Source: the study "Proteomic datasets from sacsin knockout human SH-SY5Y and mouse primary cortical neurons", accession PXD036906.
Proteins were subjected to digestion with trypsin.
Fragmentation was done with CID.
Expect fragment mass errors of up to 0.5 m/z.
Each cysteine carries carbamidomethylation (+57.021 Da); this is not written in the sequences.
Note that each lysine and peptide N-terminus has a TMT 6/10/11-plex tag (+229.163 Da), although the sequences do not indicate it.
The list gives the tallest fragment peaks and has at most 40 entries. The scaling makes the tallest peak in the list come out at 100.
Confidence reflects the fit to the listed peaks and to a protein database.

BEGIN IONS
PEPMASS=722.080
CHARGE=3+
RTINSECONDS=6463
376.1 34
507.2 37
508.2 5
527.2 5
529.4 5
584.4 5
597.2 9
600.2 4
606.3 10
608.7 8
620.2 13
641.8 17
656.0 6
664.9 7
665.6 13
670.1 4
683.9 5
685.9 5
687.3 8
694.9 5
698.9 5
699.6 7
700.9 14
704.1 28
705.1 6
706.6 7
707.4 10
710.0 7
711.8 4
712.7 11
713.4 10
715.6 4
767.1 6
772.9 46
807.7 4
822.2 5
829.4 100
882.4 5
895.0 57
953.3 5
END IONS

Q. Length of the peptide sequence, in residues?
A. 15 residues long.

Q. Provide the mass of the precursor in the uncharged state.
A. 2163.218 Da, found by subtracting 1.00728 from the m/z and multiplying the difference by 3.

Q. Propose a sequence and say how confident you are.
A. LLAPVNCTIADFLMK (secure, 99%)

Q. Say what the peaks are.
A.
829.4	b13++
895.0	b14++
772.9	b12++
507.2	y2
376.1	y1
641.8	b10++
620.2	y3
712.7	y10-NH3++ or y10-H2O++
606.3	b9++ or b4-H2O
597.2	b9-H2O++
508.2	y2 isotope
527.2	b3
953.3	y6
882.4	y5
584.4	y8++

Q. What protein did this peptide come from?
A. 3'-5' RNA helicase YTHDC2 (Ythdc2, B2RR83), residues 797 to 811.